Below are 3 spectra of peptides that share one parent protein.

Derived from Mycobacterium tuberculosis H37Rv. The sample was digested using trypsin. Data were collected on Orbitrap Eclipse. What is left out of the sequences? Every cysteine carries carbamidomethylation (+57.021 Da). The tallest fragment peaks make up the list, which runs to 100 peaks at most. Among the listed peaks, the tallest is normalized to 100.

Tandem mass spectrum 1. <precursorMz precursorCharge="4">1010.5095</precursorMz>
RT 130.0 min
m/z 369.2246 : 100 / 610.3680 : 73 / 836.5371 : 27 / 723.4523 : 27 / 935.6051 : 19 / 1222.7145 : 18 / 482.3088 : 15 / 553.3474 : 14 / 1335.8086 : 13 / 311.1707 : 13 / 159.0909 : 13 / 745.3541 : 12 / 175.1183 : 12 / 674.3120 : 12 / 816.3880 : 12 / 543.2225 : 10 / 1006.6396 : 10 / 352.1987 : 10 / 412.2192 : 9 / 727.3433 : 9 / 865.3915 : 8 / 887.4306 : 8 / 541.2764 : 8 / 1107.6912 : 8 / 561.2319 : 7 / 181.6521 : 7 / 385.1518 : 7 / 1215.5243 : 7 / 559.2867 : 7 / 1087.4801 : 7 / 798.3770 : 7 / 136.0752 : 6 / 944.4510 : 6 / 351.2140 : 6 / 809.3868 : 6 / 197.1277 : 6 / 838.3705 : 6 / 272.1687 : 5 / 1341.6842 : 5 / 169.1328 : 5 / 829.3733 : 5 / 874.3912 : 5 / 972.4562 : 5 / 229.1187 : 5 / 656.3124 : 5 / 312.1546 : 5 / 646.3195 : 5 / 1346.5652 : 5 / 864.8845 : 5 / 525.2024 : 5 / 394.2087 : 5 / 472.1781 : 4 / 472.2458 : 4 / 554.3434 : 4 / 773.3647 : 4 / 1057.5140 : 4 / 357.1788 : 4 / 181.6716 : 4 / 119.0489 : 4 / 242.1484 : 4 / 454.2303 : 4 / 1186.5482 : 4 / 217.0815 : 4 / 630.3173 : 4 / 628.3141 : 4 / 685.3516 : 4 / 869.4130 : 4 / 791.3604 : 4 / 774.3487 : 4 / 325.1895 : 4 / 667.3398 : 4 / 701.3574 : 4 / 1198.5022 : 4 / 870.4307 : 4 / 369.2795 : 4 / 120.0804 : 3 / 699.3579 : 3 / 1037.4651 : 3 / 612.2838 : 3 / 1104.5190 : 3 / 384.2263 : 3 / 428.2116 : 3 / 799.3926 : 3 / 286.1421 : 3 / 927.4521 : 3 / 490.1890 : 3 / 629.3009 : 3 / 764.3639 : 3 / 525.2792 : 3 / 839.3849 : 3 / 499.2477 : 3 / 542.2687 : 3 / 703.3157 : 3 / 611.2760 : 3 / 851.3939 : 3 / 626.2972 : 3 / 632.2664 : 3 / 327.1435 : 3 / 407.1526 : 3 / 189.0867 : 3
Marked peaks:
175.1183: y1 +R
272.1687: y2 +P
369.2246: y3 +P
482.3088: y4 +L
553.3474: y5 +A
610.3680: y6 +G
723.4523: y7 +L
836.5371: y8 +L
935.6051: y9 +V
1006.6396: y10 +A
1107.6912: y11 +T
554.3434: y11²⁺
1222.7145: y12 +D
1335.8086: y13 +L
217.0815: b2 +DT
490.1890: b4 +WS
561.2319: b5 +A
674.3120: b6 +L
745.3541: b7 +A
816.3880: b8 +A
887.4306: b9 +A
944.4510: b10 +G
351.2140: y3-H2O
352.1987: y3-NH3
385.1518: b3-H2O
472.1781: b4-H2O
543.2225: b5-H2O
656.3124: b6-H2O
727.3433: b7-H2O
798.3770: b8-H2O
869.4130: b9-H2O
189.0867: a2
646.3195: a6
169.1328: int. VP-CO
197.1277: int. VP
229.1187: int. LD
242.1484: int. AGL
286.1421: int. GLD
311.1707: int. PVN
357.1788: int. AGLD
412.2192: int. PVNT
559.2867: int. PVNTF
120.0804: imm F
136.0752: imm Y
159.0909: imm W
Sequence: DTWSALAAAGLDSVPVNTFSYYDQMLDTAVLLGALPPR (0.99)

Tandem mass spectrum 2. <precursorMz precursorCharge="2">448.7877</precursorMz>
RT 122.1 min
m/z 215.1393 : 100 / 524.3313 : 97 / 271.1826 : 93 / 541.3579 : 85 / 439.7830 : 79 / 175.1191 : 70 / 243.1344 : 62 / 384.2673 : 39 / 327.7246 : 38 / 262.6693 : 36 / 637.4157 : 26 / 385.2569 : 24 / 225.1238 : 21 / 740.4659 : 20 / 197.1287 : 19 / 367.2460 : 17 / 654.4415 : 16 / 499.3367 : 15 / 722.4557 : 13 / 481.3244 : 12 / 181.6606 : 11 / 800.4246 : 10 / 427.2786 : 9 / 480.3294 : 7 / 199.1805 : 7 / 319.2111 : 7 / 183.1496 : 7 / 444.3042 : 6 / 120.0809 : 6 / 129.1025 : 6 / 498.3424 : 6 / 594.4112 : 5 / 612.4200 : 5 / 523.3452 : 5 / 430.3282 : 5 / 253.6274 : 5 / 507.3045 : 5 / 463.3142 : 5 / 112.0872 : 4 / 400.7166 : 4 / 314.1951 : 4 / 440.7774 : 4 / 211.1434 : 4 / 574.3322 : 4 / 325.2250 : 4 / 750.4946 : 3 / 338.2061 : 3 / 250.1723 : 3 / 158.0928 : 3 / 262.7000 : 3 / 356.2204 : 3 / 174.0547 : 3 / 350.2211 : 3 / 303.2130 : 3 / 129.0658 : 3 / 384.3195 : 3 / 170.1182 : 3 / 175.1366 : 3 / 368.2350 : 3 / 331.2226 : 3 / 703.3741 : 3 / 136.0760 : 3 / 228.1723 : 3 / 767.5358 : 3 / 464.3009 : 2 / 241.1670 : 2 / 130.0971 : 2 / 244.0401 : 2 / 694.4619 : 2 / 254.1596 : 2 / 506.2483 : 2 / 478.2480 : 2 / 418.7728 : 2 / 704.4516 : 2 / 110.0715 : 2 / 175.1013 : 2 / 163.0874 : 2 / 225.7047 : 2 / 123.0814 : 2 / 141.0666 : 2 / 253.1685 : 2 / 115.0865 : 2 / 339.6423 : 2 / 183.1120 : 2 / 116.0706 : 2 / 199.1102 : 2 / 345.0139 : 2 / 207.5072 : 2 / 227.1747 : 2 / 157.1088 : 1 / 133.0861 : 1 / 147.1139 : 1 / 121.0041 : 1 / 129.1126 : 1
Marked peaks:
175.1191: y1 +R
331.2226: y2 +R
444.3042: y3 +L
541.3579: y4 +P
271.1826: y4²⁺
654.4415: y5 +L
327.7246: y5²⁺
384.2673: y6²⁺ +L
243.1344: b2 +EL
356.2204: b3 +L
722.4557: b6 +PLR
157.1088: y1-H2O
158.0928: y1-NH3
314.1951: y2-NH3
427.2786: y3-NH3
523.3452: y4-H2O
524.3313: y4-NH3
262.6693: y4-NH3²⁺
637.4157: y5-NH3
319.2111: y5-NH3²⁺
750.4946: y6-NH3
225.1238: b2-H2O
338.2061: b3-H2O
704.4516: b6-H2O
215.1393: a2
694.4619: a6
439.7830: prec-H2O²⁺
183.1496: int. LP-CO
199.1805: int. LL-CO
211.1434: int. LP
227.1747: int. LL
367.2460: int. PLR
480.3294: int. LPLR
112.0872: imm R-NH3
129.1126: imm R
Sequence: ELLPLRR (0.99)

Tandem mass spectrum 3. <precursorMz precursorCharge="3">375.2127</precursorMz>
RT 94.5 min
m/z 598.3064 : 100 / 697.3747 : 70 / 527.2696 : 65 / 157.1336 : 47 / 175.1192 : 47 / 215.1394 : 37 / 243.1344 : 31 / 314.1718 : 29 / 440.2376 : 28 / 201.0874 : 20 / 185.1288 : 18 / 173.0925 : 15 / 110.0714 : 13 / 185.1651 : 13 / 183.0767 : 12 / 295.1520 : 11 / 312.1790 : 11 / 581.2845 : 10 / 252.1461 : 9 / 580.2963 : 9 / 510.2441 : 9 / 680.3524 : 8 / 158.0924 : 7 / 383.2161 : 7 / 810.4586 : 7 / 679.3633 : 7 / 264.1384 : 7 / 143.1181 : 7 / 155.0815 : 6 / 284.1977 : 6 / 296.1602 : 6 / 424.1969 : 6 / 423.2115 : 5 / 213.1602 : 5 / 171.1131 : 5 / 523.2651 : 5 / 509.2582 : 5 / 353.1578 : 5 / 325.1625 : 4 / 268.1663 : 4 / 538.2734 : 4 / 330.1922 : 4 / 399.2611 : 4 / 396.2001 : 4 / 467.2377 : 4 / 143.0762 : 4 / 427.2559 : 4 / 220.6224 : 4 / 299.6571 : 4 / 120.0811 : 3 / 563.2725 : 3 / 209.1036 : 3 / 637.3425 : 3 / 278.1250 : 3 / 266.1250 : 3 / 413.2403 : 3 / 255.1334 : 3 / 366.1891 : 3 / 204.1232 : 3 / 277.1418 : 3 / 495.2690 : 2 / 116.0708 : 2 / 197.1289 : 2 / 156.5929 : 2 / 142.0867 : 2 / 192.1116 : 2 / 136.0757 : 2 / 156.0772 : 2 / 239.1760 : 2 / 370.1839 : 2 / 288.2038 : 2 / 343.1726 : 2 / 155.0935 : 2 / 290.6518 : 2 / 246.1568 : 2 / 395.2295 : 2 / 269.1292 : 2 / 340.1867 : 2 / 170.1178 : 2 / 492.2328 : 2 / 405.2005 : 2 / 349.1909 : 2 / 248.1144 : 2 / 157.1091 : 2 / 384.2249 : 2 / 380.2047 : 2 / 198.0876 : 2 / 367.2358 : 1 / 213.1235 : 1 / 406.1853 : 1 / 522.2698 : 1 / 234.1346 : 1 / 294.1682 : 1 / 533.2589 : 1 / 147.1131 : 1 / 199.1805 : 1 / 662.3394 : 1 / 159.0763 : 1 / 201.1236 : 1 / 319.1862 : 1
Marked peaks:
175.1192: y1 +R
312.1790: y2 +H
156.5929: y2²⁺
383.2161: y3 +A
192.1116: y3²⁺
440.2376: y4 +G
220.6224: y4²⁺
527.2696: y5 +S
264.1384: y5²⁺
598.3064: y6 +A
299.6571: y6²⁺
697.3747: y7 +V
349.1909: y7²⁺
810.4586: y8 +I
243.1344: b2 +IE
314.1718: b3 +A
427.2559: b4 +I
157.1091: y1-H2O
158.0924: y1-NH3
294.1682: y2-H2O
295.1520: y2-NH3
366.1891: y3-NH3
423.2115: y4-NH3
509.2582: y5-H2O
510.2441: y5-NH3
255.1334: y5-H2O²⁺
580.2963: y6-H2O
581.2845: y6-NH3
290.6518: y6-H2O²⁺
679.3633: y7-H2O
680.3524: y7-NH3
340.1867: y7-H2O²⁺
296.1602: b3-H2O
215.1394: a2
399.2611: a4
143.1181: int. VA-CO
157.1336: int. AI-CO
159.0763: int. AS
171.1131: int. VA
173.0925: int. EA-CO
183.0767: int. EA-H2O
185.1288: int. AI
185.1651: int. IV-CO
201.0874: int. EA
209.1036: int. AH
213.1602: int. IV
266.1250: int. GAH
284.1977: int. AIV
353.1578: int. SGAH
413.2403: int. EAIV
110.0714: imm H
Sequence: IEAIVASGAHR (0.99)

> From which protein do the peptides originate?
5-methyltetrahydropteroyltriglutamate--homocysteine methyltransferase (metE, P9WK07).

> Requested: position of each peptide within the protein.
DTWSALAAAGLDSVPVNTFSYYDQMLDTAVLLGALPPR (53-90), IEAIVASGAHR (403-413), ELLPLRR (611-617).

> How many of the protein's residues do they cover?
56 of 759 residues (7%).